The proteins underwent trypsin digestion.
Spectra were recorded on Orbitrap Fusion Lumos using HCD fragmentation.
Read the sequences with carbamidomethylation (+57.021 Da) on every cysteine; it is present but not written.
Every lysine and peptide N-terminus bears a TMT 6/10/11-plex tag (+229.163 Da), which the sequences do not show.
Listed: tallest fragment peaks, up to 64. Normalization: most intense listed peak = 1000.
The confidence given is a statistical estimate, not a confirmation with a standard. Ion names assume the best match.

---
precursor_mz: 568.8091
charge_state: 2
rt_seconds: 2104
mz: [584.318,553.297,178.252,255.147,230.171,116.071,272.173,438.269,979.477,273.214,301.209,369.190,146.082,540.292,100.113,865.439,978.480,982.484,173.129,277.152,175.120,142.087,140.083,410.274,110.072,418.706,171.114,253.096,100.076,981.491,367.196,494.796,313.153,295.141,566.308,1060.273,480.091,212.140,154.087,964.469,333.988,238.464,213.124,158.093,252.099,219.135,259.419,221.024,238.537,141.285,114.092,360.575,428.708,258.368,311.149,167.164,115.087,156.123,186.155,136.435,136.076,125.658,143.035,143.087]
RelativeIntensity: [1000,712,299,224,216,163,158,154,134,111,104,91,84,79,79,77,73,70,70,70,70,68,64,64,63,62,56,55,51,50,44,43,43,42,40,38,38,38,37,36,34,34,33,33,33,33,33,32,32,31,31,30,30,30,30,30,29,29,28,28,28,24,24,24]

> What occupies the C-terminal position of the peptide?
R (arginine).

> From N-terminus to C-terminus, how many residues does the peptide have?
The peptide has 8 residues.

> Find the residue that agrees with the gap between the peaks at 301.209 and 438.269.
The gap amounts to 137.060; the matching residue is histidine (H) at residue mass 137.059.

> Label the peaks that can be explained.
175.12 y1 +R, 272.17 y2 +P, 584.32 y5 +PTN, 418.71 y7 2+ +HD, 301.21 b1 +A, 438.27 b2 +H, 553.30 b3 +D, 865.44 b6 +PTN, 158.09 y1-NH3, 255.15 y2-NH3, 369.19 y3-NH3, 566.31 y5-H2O, 367.20 b5-H2O 2+, 273.21 a1, 410.27 a2, 253.10 internal-HD, 295.14 internal-PTN-H2O, 313.15 internal-PTN, 110.07 immonium H, 230.17 intact tag

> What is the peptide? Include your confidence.
AHDPTNPR (95%)

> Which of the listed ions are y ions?
y1, y2, y5 and y7.

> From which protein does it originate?
D-alanine--D-alanine ligase (ddl, B8FWD5), residues 72 to 79.